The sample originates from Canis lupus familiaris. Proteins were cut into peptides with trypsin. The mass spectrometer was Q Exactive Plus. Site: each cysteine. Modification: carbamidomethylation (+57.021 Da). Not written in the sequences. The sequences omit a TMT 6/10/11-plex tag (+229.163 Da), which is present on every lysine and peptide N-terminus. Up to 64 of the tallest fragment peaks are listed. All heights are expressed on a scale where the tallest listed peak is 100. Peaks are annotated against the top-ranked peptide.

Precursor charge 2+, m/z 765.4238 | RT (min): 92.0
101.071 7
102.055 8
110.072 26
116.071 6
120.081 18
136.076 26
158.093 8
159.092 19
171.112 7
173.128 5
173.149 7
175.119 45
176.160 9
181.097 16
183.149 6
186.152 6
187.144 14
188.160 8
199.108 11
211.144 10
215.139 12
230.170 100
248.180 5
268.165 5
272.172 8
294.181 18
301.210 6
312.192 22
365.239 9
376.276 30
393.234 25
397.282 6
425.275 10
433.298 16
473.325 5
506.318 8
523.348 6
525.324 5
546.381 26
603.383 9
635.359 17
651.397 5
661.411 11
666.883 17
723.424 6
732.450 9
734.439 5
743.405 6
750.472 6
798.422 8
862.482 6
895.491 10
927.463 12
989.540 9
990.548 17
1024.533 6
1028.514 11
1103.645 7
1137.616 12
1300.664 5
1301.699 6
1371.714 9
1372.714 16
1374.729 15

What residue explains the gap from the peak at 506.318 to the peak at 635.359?
Measured gap 129.041 versus residue mass 129.043: a match to glutamate (E).

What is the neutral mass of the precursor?
1528.833 Da = 2 × (m/z − 1.00728).

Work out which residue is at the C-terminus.
Arginine, symbol R.

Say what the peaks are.
175.119 y1 +R
603.383 y5
895.491 y7 +YE
1024.533 y8 +E
1137.616 y9 +I
393.234 b1 +Y
506.318 b2 +I
635.359 b3 +E
798.422 b4 +Y
927.463 b5 +E
1028.514 b6 +T
158.093 y1-NH3
365.239 a1
102.055 imm(E)
136.076 imm(Y)
230.170 cleaved tag

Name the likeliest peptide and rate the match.
YIEYETLTLR, 0.99

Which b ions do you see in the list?
b1, b2, b3, b4, b5 and b6.

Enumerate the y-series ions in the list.
y1, y5, y7, y8 and y9.

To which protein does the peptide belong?
Dipeptidyl peptidase 1 (CTSC, O97578), residues 165 to 174; it is shared, with other genes numbering 4.